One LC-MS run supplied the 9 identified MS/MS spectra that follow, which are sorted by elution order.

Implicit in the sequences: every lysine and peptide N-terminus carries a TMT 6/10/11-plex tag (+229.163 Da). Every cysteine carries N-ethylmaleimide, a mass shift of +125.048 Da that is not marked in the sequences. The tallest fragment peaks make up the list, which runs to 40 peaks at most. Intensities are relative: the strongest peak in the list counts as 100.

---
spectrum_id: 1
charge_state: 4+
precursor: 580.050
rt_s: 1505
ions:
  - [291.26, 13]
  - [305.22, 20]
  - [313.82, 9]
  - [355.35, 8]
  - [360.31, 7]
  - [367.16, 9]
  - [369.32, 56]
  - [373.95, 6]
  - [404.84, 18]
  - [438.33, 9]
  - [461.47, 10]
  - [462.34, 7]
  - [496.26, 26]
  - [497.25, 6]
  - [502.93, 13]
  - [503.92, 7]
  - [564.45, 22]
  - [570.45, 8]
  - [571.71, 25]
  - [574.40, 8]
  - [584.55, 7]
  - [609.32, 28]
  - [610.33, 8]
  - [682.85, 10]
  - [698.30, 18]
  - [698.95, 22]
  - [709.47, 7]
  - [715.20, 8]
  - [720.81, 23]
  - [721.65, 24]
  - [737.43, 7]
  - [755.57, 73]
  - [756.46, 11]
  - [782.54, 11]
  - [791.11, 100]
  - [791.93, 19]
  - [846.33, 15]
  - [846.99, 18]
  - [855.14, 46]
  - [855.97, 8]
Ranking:
* HELQANCYEEVKDR: very strong
Organism: Mus musculus
Peak labels: 373.95 (y(4)^2), 438.33 (y(5)^2), 502.93 (y(6)^2), 584.55 (y(7)^2), 698.30 (y(8)^2), 755.57 (y(9)^2), 791.11 (y(10)^2), 855.14 (y(11)^2), 570.45 (y(11)^3), 367.16 (b(1)), 496.26 (b(2)), 609.32 (b(3)), 305.22 (b(3)^2), 737.43 (b(4)), 369.32 (b(4)^2), 404.84 (b(5)^2), 715.20 (b(13)^3), 497.25 (b(2)+i), 610.33 (b(3)+i)

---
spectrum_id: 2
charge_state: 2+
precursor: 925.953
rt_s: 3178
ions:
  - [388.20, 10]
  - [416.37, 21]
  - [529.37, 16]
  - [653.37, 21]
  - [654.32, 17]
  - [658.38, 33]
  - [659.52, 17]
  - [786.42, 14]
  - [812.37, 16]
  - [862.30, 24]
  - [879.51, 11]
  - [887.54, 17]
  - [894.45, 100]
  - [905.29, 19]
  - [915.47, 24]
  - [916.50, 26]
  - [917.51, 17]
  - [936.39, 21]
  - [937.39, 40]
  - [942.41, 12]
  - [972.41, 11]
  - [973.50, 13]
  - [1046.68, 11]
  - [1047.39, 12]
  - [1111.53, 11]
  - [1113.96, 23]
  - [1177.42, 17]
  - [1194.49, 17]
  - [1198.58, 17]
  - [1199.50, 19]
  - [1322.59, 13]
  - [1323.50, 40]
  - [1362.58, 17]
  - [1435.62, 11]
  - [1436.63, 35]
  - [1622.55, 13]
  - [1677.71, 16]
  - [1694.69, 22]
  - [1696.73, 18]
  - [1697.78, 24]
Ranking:
* WIEQEGPEYWER: very strong
Peak labels: 653.37 (y(4)), 879.51 (y(6)), 936.39 (y(7)), 1322.59 (y(10)), 1435.62 (y(11)), 416.37 (b(1)), 529.37 (b(2)), 658.38 (b(3)), 786.42 (b(4)), 915.47 (b(5)), 972.41 (b(6)), 1198.58 (b(8)), 862.30 (y(6)-NH3), 1047.39 (y(8)-H2O), 388.20 (a(1)), 887.54 (a(5)), 659.52 (b(3)+i)

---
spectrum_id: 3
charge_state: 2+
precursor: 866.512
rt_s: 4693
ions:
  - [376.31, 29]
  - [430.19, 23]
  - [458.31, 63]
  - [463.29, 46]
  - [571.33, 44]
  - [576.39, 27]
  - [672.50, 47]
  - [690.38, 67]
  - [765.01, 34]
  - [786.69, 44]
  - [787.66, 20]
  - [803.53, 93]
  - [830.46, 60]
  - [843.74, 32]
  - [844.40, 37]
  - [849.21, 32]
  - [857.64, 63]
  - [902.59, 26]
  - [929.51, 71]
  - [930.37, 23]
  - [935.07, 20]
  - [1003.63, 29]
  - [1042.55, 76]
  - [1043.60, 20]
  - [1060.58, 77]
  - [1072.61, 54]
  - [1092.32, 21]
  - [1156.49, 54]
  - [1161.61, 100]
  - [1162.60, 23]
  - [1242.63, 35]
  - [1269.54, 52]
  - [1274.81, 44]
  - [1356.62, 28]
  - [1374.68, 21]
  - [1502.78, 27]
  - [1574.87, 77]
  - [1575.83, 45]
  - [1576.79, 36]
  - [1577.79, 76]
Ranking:
* CITGTVLNISK: very strong
Organism: Mus musculus
Peak labels: 376.31 (y(1)), 463.29 (y(2)), 576.39 (y(3)), 690.38 (y(4)), 803.53 (y(5)), 902.59 (y(6)), 1003.63 (y(7)), 1060.58 (y(8)), 1161.61 (y(9)), 1274.81 (y(10)), 458.31 (b(1)), 571.33 (b(2)), 672.50 (b(3)), 830.46 (b(5)), 929.51 (b(6)), 1042.55 (b(7)), 1156.49 (b(8)), 1356.62 (b(10)), 430.19 (a(1)), 857.64 (prec-H2O^2), 930.37 (b(6)+i), 1162.60 (y(9)+i)

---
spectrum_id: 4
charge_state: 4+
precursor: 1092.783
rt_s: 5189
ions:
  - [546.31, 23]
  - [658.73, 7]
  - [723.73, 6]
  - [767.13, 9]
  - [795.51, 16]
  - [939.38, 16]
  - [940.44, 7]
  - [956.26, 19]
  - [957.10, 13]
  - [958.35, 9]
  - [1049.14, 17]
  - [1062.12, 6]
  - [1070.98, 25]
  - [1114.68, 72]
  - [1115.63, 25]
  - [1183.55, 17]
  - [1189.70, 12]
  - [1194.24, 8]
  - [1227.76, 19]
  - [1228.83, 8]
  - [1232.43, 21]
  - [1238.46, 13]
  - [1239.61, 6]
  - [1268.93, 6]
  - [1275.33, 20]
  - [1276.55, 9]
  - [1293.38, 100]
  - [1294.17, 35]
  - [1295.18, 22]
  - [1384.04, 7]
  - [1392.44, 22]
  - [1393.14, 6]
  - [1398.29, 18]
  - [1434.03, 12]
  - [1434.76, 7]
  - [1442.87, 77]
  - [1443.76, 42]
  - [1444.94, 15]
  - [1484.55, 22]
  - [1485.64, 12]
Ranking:
* RLYQGNLLEESGPPPESMPEMPTTPPAESSIEQPGSQSA: strong
Organism: Mus musculus
Peak labels: 546.31 (y(6)), 1484.55 (y(15)), 658.73 (b(9)^2), 723.73 (b(10)^2), 767.13 (b(11)^2), 795.51 (b(12)^2), 1049.14 (b(17)^2), 1114.68 (b(18)^2), 1227.76 (b(20)^2), 1293.38 (b(21)^2), 1392.44 (b(23)^2), 1442.87 (b(24)^2), 1062.12 (y(21)-H2O^2), 1485.64 (y(15)+i)

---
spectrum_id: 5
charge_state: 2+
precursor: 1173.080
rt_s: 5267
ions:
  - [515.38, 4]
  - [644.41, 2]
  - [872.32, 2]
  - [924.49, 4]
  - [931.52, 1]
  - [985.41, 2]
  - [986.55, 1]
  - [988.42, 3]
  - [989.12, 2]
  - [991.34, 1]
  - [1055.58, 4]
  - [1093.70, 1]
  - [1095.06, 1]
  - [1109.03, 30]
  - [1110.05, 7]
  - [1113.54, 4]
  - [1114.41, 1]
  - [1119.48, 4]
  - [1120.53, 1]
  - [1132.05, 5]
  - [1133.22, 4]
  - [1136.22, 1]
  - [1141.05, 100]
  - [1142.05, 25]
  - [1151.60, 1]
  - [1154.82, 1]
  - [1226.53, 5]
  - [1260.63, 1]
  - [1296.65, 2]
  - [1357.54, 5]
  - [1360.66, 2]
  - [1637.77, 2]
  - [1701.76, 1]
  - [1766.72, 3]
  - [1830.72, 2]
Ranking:
* VADECIQIMGGM(ox)GFM(ox)K: strong
Organism: Mus musculus
Peak labels: 988.42 (y(7)), 1119.48 (y(8)), 1830.72 (y(13)), 515.38 (b(3)), 872.32 (b(5)), 985.41 (b(6)), 1113.54 (b(7)), 1226.53 (b(8)), 1357.54 (b(9)), 986.55 (b(6)+i), 1114.41 (b(7)+i), 1120.53 (y(8)+i)

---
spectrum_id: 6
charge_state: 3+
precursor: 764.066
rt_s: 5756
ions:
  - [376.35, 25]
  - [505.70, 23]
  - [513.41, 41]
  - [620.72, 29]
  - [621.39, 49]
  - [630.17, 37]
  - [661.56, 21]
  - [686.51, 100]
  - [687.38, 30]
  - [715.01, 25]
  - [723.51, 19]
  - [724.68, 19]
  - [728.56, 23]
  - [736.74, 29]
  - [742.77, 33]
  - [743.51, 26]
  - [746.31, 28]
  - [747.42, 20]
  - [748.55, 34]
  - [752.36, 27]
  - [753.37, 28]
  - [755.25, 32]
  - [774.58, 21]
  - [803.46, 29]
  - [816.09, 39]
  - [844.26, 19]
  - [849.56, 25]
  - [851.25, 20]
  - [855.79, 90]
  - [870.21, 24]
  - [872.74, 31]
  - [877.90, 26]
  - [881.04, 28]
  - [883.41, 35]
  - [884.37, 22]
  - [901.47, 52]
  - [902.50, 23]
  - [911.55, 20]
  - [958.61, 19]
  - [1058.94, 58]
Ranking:
* M(ox)VPIPAGVFTMGTDDPQIR: strong
Organism: Mus musculus
Peak labels: 513.41 (y(4)), 743.51 (y(6)), 844.26 (y(7)), 901.47 (y(8)), 686.51 (b(4)), 911.55 (b(7)), 630.17 (b(10)^2), 774.58 (b(13)^2), 1058.94 (b(18)^2), 715.01 (b(12)-H2O^2), 687.38 (b(4)+i), 902.50 (y(8)+i)

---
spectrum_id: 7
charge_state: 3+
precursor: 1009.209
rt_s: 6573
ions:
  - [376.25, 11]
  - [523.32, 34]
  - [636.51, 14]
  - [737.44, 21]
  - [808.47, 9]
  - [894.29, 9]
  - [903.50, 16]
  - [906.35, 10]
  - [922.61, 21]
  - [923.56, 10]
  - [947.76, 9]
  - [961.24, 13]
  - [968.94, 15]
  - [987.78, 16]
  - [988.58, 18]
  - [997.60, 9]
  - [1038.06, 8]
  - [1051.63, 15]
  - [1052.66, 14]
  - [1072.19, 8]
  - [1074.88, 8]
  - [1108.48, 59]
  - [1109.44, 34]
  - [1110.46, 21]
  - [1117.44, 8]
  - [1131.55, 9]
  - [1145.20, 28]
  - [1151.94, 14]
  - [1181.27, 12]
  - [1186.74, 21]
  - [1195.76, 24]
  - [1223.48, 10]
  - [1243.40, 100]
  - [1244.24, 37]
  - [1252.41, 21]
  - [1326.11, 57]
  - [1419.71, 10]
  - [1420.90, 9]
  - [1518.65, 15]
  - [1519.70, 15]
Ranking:
* GYCEVTTPTLVQTQVEGGATLFK: very strong
Organism: Mus musculus
Peak labels: 376.25 (y(1)), 523.32 (y(2)), 636.51 (y(3)), 737.44 (y(4)), 808.47 (y(5)), 922.61 (y(7)), 1051.63 (y(8)), 906.35 (b(5)), 1108.48 (b(7)), 1419.71 (b(10)), 1518.65 (b(11)), 987.78 (b(15)^2), 1145.20 (b(19)^2), 1195.76 (b(20)^2), 1252.41 (b(21)^2), 1326.11 (b(22)^2), 1072.19 (b(17)-H2O^2), 1186.74 (b(20)-H2O^2), 1243.40 (b(21)-H2O^2), 923.56 (y(7)+i), 1109.44 (b(7)+i), 1420.90 (b(10)+i), 1519.70 (b(11)+i)

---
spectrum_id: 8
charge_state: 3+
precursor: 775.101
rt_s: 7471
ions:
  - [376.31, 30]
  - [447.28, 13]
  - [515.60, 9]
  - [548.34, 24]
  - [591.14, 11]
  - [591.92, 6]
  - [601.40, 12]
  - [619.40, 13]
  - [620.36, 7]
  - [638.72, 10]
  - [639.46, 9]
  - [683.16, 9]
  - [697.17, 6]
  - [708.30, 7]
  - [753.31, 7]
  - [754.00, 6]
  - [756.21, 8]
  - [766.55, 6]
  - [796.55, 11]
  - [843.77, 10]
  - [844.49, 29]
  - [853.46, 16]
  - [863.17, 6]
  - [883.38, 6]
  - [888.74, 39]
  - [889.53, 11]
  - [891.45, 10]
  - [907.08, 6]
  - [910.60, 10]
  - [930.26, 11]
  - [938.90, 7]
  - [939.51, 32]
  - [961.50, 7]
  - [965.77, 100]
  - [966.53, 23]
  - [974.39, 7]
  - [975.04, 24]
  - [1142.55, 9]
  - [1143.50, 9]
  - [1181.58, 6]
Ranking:
* VELLYNPAFCSLATAK: strong
Organism: Bos taurus
Peak labels: 376.31 (y(1)), 447.28 (y(2)), 548.34 (y(3)), 619.40 (y(4)), 961.50 (b(6)), 638.72 (b(9)^2), 796.55 (b(11)^2), 888.74 (b(13)^2), 938.90 (b(14)^2), 974.39 (b(15)^2), 601.40 (y(4)-H2O), 930.26 (b(14)-H2O^2), 965.77 (b(15)-H2O^2), 620.36 (y(4)+i)

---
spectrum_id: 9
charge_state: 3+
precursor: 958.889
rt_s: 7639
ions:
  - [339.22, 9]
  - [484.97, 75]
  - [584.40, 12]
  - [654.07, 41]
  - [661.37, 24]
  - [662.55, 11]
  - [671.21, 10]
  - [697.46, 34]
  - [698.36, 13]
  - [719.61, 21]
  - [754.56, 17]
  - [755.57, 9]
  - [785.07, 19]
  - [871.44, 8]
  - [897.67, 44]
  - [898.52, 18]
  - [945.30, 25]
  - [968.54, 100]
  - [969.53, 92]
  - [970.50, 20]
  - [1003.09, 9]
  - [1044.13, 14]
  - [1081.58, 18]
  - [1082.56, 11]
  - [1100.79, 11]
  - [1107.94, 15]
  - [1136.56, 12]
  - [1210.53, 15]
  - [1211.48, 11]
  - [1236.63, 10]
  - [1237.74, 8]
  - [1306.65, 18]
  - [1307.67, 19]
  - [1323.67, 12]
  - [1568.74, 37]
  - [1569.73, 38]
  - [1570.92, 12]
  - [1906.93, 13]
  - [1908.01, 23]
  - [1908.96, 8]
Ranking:
* QILLGPNTGLSGGMPGALPPLPGKM: strong
Organism: Mus musculus
Peak labels: 661.37 (y(4)), 871.44 (y(6)), 968.54 (y(7)), 484.97 (y(7)^2), 1081.58 (y(8)), 1306.65 (y(11)), 654.07 (y(11)^2), 584.40 (b(3)), 697.46 (b(4)), 754.56 (b(5)), 1236.63 (b(10)), 1323.67 (b(11)), 1568.74 (b(14)), 785.07 (b(14)^2), 897.67 (b(17)^2), 1906.93 (b(18)), 1107.94 (b(21)^2), 945.30 (b(18)-H2O^2), 719.61 (b(13)^2 or y(12)^2), 662.55 (y(4)+i), 698.36 (b(4)+i), 755.57 (b(5)+i), 1082.56 (y(8)+i), 1237.74 (b(10)+i), 1569.73 (b(14)+i)

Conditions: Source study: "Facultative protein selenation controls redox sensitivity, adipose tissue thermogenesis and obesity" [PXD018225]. organism=Mus musculus. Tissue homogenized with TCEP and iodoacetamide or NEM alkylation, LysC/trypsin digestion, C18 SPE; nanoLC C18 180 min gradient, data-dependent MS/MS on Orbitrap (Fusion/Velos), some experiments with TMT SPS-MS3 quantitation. Protease used: trypsin. The instrument in this experiment was LTQ Orbitrap Velos; ions were fragmented by CID. Fragment tolerance: 0.5 m/z.